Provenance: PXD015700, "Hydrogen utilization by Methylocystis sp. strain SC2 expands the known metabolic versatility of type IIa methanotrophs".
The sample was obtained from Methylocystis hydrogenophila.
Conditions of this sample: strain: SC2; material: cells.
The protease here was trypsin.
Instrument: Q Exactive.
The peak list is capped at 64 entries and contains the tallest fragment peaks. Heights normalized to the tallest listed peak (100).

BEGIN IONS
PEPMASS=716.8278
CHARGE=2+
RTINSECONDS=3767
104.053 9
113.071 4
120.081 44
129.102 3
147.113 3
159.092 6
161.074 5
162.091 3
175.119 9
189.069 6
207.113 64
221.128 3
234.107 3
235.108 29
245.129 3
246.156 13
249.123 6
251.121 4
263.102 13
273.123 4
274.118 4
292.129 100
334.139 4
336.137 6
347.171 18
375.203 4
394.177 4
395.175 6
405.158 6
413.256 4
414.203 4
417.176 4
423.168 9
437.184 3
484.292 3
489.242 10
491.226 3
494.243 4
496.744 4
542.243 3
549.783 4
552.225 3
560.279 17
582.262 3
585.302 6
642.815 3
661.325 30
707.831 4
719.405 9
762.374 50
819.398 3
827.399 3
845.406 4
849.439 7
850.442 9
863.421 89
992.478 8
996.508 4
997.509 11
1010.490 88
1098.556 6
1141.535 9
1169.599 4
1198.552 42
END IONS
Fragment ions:
  175.12 y(1)
  246.16 y(2)
  375.20 y(3)
  489.24 y(4)
  560.28 y(5)
  661.33 y(6)
  762.37 y(7)
  863.42 y(8)
  1010.49 y(9)
  1141.54 y(10)
  1198.55 y(11)
  235.11 b(2)
  292.13 b(3)
  423.17 b(4)
  845.41 y(8)-H2O
  992.48 y(9)-H2O
  496.74 y(9)-H2O²⁺
  274.12 b(3)-H2O
  405.16 b(4)-H2O
  552.23 b(5)-H2O
  207.11 a(2)
  395.18 a(4)
  707.83 prec-H2O²⁺
  161.07 GM-CO internal
  189.07 GM internal
  221.13 FT-CO internal
  249.12 FT internal
  336.14 FGM internal
  437.18 GMFT internal
  104.05 imm. M
  120.08 imm. F
Rank 1: SFGMFTTTANEAR (prob. 99%)
Modified residues: none; Matched intensity: 80%; Precursor neutral mass: 1431.641 Da